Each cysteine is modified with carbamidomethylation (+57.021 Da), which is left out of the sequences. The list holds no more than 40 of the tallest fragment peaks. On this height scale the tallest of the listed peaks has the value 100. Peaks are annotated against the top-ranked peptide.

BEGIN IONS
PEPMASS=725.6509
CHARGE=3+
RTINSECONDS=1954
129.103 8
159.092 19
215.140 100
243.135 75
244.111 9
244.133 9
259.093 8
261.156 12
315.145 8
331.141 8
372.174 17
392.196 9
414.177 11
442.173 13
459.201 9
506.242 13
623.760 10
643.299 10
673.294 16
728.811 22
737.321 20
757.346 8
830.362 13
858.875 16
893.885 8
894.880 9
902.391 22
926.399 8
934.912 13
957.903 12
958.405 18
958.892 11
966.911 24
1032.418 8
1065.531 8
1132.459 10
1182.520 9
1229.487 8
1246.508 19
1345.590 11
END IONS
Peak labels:
m/z 261.16: y2 +NK
m/z 392.20: y3 +M
m/z 506.24: y4 +N
m/z 643.30: y5 +H
m/z 757.35: y6 +N
m/z 1132.46: y9 +NNM(+15.99)
m/z 1246.51: y10 +N
m/z 623.76: y10^2
m/z 1345.59: y11 +V
m/z 673.29: y11^2
m/z 737.32: y12^2 +Q
m/z 858.88: y14^2 +GW
m/z 902.39: y15^2 +S
m/z 966.91: y16^2 +E
m/z 243.14: b2 +LE
m/z 372.17: b3 +E
m/z 830.36: b7
m/z 957.90: b16^2
m/z 129.10: y1-18
m/z 244.13: y2-17
m/z 1229.49: y10-17
m/z 728.81: y12-17^2
m/z 893.89: y15-17^2
m/z 934.91: y16-64^2
m/z 958.41: y16-17^2
m/z 215.14: a2
m/z 244.11: GW internal
m/z 259.09: EE internal
m/z 315.15: WQ internal
m/z 331.14: SGW internal
m/z 459.20: SGWQ internal
m/z 159.09: W immonium
Leading candidate: LEESGWQVNNNM(+15.99)NHNMNK 99%
Mods: oxidation on M12 | Chemical formula: C88H135N29O32S2 | Precursor error: +1.8 ppm | Matched intensity: 88% | Backbone bonds with an ion: 12 of 17 | Source protein: Disks large-associated protein 5 (DLGAP5, Q15398) | Location: 530-547 | Organism: Homo sapiens | Neutral mass: 2173.931 Da | Order not shown by the fragments: L1-E2, G5-W6, N10-M12, N17-K18

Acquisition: The sample derives from Homo sapiens. Proteolysis was carried out with trypsin. The fragments were produced by HCD.